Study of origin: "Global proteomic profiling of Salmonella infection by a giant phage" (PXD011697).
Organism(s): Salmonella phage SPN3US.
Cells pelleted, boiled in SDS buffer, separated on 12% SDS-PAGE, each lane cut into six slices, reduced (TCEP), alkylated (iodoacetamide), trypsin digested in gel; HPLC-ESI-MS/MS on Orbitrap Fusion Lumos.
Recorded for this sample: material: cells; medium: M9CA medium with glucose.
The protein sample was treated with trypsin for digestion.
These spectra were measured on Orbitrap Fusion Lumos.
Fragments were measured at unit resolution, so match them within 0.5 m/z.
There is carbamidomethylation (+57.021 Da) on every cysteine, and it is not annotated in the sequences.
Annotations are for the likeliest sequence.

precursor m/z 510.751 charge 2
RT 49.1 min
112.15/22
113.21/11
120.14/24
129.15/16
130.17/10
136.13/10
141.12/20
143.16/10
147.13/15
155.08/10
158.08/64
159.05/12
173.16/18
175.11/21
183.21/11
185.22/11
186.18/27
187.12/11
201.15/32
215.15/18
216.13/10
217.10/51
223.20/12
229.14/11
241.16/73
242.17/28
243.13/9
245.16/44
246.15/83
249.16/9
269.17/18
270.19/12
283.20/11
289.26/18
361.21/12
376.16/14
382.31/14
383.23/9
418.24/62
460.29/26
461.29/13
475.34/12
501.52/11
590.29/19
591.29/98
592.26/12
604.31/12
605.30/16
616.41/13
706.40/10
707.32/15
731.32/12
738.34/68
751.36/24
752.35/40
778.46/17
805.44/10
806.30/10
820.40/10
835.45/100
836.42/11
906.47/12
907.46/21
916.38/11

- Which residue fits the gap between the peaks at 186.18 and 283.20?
  Gap of 97.02 observed, consistent with residue mass 97.05 for proline (P).

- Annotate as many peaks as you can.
  y1 +R at 175.11, y2 +A at 246.15, y3 +D at 361.21, y4 +V at 460.29, y5 +M at 591.29, y6 +F at 738.34, y7 +P at 835.45, y7++ at 418.24, y8 +A at 906.47, b2 +NA at 186.18, b3 +P at 283.20, y2-NH3 at 229.14, a2 at 158.08, immonium F at 120.14, y5 13C at 592.26, y7 13C at 836.42

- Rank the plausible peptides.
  {"NAPFMVDAR": "99%"}

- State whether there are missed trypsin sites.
  Count: 0.

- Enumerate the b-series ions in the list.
  b2 and b3.

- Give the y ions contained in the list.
  y1, y2, y3, y4, y5, y6, y7 and y8.